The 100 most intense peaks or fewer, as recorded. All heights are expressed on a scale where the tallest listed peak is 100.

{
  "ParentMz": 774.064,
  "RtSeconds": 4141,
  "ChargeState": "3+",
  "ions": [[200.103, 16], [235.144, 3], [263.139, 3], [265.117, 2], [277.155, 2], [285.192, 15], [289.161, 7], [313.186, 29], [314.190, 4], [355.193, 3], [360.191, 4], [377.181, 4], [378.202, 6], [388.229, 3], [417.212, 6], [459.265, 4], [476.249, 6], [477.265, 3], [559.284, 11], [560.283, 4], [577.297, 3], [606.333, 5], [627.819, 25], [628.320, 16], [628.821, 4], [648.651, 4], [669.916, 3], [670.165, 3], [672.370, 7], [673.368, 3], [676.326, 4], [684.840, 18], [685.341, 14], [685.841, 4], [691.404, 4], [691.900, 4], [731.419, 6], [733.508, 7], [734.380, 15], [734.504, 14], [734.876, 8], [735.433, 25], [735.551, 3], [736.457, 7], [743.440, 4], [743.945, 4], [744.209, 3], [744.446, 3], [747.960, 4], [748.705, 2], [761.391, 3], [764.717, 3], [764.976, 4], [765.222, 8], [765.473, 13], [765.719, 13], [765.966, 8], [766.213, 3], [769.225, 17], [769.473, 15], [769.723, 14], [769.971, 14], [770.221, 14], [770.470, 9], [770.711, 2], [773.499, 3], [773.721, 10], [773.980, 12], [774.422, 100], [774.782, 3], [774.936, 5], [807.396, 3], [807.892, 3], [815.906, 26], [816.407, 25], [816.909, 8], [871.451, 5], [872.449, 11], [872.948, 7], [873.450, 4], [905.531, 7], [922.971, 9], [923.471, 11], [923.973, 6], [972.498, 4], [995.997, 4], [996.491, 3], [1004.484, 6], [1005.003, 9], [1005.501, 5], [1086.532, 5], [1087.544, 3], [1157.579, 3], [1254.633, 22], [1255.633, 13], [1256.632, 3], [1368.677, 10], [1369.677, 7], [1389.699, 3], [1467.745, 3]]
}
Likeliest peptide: (carb)-VGLYTIYVNPANTHQFAVGGR
Estimated probability: 99%
Close rivals: none
Modifications: carbamylation on the N-terminus; Protein: DDB1- and CUL4-associated factor 8 (DCAF8, Q5TAQ9); Position in protein: 332-352; Measured neutral mass: 2319.170 Da; Residues the ladder does not order: V1-G2, H14-Q15, G19-R21
Labelled peaks: y3 +GGR at 289.161, y4 +V at 388.229, y5 +A at 459.265, y6 +F at 606.333, y8 +HQ at 871.451, y9 +T at 972.498, y10 +N at 1086.532, y11 +A at 1157.579, y12 +P at 1254.633, y12^2 at 627.819, y13 +N at 1368.677, y13^2 at 684.840, y14 +V at 1467.745, y15^2 +Y at 815.906, y16^2 +I at 872.449, y17^2 +T at 922.971, b2 +(carb)-VG at 200.103, b3 +L at 313.186, b4 +Y at 476.249, b5 +T at 577.297, y13-NH3^2 at 676.326, y15-NH3^2 at 807.396, y18-NH3^2 at 995.997, b5-H2O at 559.284, b6-H2O at 672.370, a3 at 285.192, internal YV-CO at 235.144, internal YV at 263.139, internal YT at 265.117, internal LY at 277.155, internal LYT-H2O at 360.191, internal YVN at 377.181, internal LYT at 378.202, b3+i at 314.190, b5-H2O+i at 560.283, y12^2+i at 628.320, y12^2+2i at 628.821, b6-H2O+i at 673.368, y13^2+i at 685.341, y13^2+2i at 685.841, y15-NH3^2+i at 807.892, y15^2+i at 816.407, y15^2+2i at 816.909, y16^2+i at 872.948, y16^2+2i at 873.450, y17^2+i at 923.471, y17^2+2i at 923.973, y18-NH3^2+i at 996.491, y10+i at 1087.544, y12+i at 1255.633, y12+2i at 1256.632, y13+i at 1369.677

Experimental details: Origin (species): Homo sapiens. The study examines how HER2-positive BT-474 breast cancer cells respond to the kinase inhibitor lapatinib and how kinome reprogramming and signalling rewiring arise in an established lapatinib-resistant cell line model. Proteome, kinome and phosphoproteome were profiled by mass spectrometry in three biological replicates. Sample details: strain: BT-474; material: cultured breast cancer cells; extract: full proteome, hydrophilic strong anion exchange fractionation; fraction: 3. Peptides were produced with trypsin as the protease. The method of fragmentation was HCD.